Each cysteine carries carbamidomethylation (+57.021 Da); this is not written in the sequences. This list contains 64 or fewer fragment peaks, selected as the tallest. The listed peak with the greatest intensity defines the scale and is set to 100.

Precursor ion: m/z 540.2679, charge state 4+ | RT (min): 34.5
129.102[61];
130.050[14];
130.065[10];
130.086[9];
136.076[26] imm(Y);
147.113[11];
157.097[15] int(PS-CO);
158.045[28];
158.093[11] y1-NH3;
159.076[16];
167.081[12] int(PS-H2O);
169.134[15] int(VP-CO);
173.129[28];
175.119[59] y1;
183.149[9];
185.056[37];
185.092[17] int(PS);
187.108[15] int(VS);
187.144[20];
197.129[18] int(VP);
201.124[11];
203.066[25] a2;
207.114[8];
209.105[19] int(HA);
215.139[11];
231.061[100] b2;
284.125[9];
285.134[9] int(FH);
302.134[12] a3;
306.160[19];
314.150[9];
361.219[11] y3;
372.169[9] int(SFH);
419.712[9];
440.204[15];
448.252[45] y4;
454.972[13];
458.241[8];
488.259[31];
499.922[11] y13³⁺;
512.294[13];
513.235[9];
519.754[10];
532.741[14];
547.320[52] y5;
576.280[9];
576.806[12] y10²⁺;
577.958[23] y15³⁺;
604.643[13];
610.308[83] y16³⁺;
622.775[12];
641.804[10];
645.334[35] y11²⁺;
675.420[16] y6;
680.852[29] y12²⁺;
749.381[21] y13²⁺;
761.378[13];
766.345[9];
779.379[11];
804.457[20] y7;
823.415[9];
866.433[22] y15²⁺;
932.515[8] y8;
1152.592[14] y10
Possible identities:
#1 DDVPSFHAHGYQEKVSSVR: 99%
Calculated mass: 2157.0239 Da
Share of listed intensity explained: 60%
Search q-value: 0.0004
Species: Homo sapiens
Termini: one end was not made by the enzyme

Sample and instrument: In terms of species, the sample is from Homo sapiens. The sample: material: lens fiber cells; extract: urea-soluble fraction; lens region: inner nucleus. The digest was prepared with trypsin. Fragmentation was carried out by HCD, with Q Exactive as the instrument.